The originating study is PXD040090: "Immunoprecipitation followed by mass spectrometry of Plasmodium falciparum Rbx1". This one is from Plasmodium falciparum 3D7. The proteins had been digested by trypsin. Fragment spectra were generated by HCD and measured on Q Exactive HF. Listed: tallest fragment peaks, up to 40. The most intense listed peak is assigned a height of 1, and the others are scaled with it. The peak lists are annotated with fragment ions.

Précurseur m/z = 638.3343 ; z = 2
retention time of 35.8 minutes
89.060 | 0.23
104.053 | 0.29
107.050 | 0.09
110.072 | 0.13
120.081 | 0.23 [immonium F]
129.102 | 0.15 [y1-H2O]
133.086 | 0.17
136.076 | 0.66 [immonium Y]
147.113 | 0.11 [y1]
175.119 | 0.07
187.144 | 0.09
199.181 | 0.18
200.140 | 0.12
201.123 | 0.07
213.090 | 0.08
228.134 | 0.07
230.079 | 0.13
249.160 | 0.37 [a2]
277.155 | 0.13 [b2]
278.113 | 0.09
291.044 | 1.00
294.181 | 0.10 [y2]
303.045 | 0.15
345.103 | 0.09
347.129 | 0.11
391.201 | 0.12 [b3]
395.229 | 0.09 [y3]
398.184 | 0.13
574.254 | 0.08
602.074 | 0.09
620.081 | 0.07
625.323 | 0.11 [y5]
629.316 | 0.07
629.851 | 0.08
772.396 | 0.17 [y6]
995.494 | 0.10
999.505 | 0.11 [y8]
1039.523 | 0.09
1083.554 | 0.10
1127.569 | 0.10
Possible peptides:
1. LYNIFTETFK (confidence 0.99)
PTMs: none
Calculated monoisotopic mass: 1274.6547 Da
Matched intensity: 37%
Cleavages seen: 7 of 9
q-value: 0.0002
From protein: Rhoptry neck protein 3 (PF3D7_1252100, Q8I4R5)
Position in protein: 2050-2059
Neutral mass: 1274.654 Da